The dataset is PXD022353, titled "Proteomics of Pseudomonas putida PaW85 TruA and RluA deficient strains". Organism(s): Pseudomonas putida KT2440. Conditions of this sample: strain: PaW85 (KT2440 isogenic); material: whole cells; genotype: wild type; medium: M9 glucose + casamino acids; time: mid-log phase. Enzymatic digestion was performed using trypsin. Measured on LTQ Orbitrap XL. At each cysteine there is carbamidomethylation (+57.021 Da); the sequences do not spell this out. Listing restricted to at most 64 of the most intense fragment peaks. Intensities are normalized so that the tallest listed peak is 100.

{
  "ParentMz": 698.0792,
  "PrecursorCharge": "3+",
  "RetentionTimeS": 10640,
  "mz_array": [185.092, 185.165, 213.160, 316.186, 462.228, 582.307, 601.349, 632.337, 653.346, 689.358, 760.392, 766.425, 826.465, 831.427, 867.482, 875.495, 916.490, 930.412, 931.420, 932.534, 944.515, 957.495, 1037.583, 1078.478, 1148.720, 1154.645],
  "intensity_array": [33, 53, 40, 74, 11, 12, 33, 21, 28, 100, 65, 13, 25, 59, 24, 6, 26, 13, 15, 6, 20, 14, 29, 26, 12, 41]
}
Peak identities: 689.358 = y7, 760.392 = y8, 831.427 = y9, 185.165 = a2, 1154.645 = y12, 213.160 = b2, 632.337 = y6, 944.515 = y10, 1148.720 = b12, 462.228 = y4
Sequences that fit:
* VLAGELGGKLPIIAAGGITEGR (strong, 90%)
Theoretical neutral mass: 2091.2052 Da
Precursor error: +5.1 ppm
Explained intensity: 53%
From protein: Dihydroorotate dehydrogenase (quinone) (pyrD, Q88L40)
Order not shown by the fragments: V1-L2, A3-L10, P11-I12, G17-I18, T19-R22
Probable second peptide in the scan: RSMILPQMVGLTIAVHNGR (3+, m/z 698.38): 582.307 = y5, 601.349 = b5, 653.346 = y6, 826.465 = b7, 867.482 = y8, 957.495 = b8, 1037.583 = y10